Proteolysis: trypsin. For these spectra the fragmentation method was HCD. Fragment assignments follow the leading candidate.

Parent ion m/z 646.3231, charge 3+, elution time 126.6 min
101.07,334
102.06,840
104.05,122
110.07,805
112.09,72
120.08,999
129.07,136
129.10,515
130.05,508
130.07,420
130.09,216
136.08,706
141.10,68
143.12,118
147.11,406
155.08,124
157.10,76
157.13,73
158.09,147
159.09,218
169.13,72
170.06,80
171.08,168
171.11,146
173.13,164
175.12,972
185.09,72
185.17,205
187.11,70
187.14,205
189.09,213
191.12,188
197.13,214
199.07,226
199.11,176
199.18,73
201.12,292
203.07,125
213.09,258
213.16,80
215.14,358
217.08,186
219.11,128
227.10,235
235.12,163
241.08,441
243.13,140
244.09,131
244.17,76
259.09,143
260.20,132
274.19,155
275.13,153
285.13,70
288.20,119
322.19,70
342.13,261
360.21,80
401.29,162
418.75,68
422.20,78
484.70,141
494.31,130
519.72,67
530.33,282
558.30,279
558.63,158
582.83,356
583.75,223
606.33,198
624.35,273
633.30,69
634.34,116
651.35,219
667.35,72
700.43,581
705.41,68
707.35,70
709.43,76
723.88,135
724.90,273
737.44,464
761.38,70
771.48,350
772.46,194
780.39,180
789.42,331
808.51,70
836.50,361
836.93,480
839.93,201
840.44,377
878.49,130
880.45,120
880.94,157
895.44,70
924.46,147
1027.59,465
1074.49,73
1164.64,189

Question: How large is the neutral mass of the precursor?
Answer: A neutral mass of 1935.947 Da follows from (m/z − 1.00728) × 3.

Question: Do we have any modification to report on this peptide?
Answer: Yes. Mods: acetylation on the N-terminus.

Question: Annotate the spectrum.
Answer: y1 = 175.12 | y2 = 288.20 | y3 = 401.29 | y4 = 530.33 | y6 = 700.43 | y7 = 771.48 | y10 = 1027.59 | y11 = 1164.64 | y11^2+ = 582.83 | y12^2+ = 651.35 | y13^2+ = 724.90 | y14^2+ = 789.42 | y15^2+ = 839.93 | b1 = 130.05 | b2 = 259.09 | b9^2+ = 519.72 | b10^2+ = 583.75 | y1-NH3 = 158.09 | b2-H2O = 241.08 | b3-H2O = 342.13 | a1 = 102.06 | internal GA = 129.07 | internal GL-CO = 143.12 | internal GL = 171.11 | internal LE-CO = 215.14 | internal LE = 243.13 | internal HH = 275.13 | internal FH = 285.13 | imm Q = 101.07 | imm H = 110.07 | imm R-NH3 = 112.09 | imm F = 120.08

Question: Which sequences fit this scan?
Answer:
1. (ac)-SETEFHHGAQAGLELLR (99%)
Looks chimeric with: RPTPATLVLTSDQSSPEIDEDRIPNPHLK [z=5] - y1 = 147.11 | y2 = 260.20 | y4 = 494.31 | b6 = 624.35 | y6 = 705.41 | b7 = 737.44 | b8 = 836.50